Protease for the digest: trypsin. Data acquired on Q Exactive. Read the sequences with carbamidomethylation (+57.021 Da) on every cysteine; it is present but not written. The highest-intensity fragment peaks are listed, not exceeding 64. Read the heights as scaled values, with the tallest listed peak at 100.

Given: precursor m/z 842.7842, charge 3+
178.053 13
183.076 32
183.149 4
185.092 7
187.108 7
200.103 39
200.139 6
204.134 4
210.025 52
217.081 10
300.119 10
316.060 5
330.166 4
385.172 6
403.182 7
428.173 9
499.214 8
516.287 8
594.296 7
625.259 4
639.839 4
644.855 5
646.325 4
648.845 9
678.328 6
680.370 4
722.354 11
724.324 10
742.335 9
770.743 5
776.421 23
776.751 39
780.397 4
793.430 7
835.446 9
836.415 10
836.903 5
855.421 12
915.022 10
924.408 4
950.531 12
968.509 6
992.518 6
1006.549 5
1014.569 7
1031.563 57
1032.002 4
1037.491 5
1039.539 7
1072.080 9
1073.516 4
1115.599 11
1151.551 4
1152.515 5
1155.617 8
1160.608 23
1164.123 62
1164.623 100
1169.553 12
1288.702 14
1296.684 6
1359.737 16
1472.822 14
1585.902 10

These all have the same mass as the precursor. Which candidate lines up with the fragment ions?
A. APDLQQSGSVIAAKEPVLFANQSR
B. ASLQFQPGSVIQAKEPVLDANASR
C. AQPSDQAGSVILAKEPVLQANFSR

C, sequence AQPSDQAGSVILAKEPVLQANFSR. Matching b and y ions: 9 for A, 0 for B and 20 for C.

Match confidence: very high
Marked peaks: 594.296 = y5, 722.354 = y6, 835.446 = y7, 1031.563 = y9, 516.287 = y9^2+, 1160.608 = y10, 1288.702 = y11, 644.855 = y11^2+, 1359.737 = y12, 680.370 = y12^2+, 1472.822 = y13, 1585.902 = y14, 915.022 = y17^2+, 950.531 = y18^2+, 1014.569 = y19^2+, 1072.080 = y20^2+, 1115.599 = y21^2+, 1164.123 = y22^2+, 776.421 = y22^3+, 200.103 = b2, 499.214 = b5, 1155.617 = y22-NH3^2+, 183.076 = b2-NH3, 924.408 = b10-NH3, 1037.491 = b11-NH3, 185.092 = internal-PS, 187.108 = internal-SV, 200.139 = internal-AK, 300.119 = internal-PSD, 776.751 = y22^3+ iso1, 1164.623 = y22^2+ iso1